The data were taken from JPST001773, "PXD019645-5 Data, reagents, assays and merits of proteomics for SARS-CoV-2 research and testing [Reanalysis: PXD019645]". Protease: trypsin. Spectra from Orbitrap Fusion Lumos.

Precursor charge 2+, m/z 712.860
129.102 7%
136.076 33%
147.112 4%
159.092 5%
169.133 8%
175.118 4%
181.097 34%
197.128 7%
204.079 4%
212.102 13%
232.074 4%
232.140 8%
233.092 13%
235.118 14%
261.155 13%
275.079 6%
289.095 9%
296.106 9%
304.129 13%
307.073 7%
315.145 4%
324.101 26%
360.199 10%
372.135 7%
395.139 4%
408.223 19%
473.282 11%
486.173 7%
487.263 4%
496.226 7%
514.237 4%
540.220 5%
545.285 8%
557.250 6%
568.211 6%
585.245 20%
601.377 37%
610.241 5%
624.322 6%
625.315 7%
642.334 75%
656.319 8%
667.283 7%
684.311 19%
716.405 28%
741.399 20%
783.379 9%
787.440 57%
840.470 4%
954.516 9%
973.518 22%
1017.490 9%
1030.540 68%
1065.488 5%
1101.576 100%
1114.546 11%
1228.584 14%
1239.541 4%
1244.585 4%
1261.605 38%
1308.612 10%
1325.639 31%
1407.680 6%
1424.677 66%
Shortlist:
1. VPNC(+57.02)NVVPHFNK - 99%
PTMs: carbamidomethylation on C4
Formula: C63H97N19O17S
Calculated monoisotopic mass: 1423.7031 Da
Stretches of unproven order: none
Annotation:
y5+: 642.334
y11+: 1325.639
y6+: 741.399
b5+: 585.245
b6+: 684.311
y3+: 408.223
y10+: 1228.584
y2+: 261.155
y9+: 1114.546
y11-NH3+: 1308.612
b7+: 783.379
b9+: 1017.490
y8+: 954.516
y4+: 545.285
a6+: 656.319
a2+: 169.133
b6-NH3+: 667.283
internal PNC(+57.02)N: 486.173
y1-H2O+: 129.102
internal PNC(+57.02): 372.135
internal PHFN: 496.226
b2+: 197.128
a5+: 557.250
b5-NH3+: 568.211
y7+: 840.470
y1+: 147.112
Looks chimeric with: YC(+57.02)AGWADKIQGR/2 at m/z 712.84, with y1+ 175.118, y2+ 232.140, b2+ 324.101, y3+ 360.199, b3+ 395.139, y4+ 473.282, y5+ 601.377, y6+ 716.405, y7+ 787.440, y8+ 973.518, y9+ 1030.540, y10+ 1101.576, y11+ 1261.605